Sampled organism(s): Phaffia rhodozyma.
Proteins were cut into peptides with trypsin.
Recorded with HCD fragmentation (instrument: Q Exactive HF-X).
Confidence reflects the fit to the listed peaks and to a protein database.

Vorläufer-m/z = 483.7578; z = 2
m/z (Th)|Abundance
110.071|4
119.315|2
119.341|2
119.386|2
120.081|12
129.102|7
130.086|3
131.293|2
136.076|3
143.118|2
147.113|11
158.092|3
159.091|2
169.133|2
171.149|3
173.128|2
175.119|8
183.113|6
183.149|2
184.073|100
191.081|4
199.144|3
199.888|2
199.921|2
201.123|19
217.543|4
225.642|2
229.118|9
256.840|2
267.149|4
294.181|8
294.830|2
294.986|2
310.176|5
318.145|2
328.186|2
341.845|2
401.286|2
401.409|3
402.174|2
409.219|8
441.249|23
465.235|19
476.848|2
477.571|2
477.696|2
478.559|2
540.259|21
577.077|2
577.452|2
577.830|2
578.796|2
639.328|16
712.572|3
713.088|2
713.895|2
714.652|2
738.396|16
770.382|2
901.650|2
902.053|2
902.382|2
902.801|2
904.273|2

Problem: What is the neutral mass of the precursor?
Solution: 965.501 Da, the result of (m/z minus 1.00728) times 2.

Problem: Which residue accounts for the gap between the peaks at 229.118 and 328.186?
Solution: Gap: 99.068 | Match: valine (V) | Residue mass: 99.068

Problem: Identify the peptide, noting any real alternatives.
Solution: EVVVMSFR
Confidence: 0.99
Not ruled out: n/a

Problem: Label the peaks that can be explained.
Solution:
- 175.119: y1
- 409.219: y3
- 540.259: y4
- 639.328: y5
- 738.396: y6
- 229.118: b2
- 328.186: b3
- 158.092: y1-NH3
- 310.176: b3-H2O
- 201.123: a2
- 120.081: Imm-F

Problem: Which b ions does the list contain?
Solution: b2 and b3.

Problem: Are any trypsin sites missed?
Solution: Missed sites: 0.

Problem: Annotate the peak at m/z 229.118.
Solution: The signal at m/z 229.118 corresponds to b2, namely the first 2 residues (EV), charge 1+.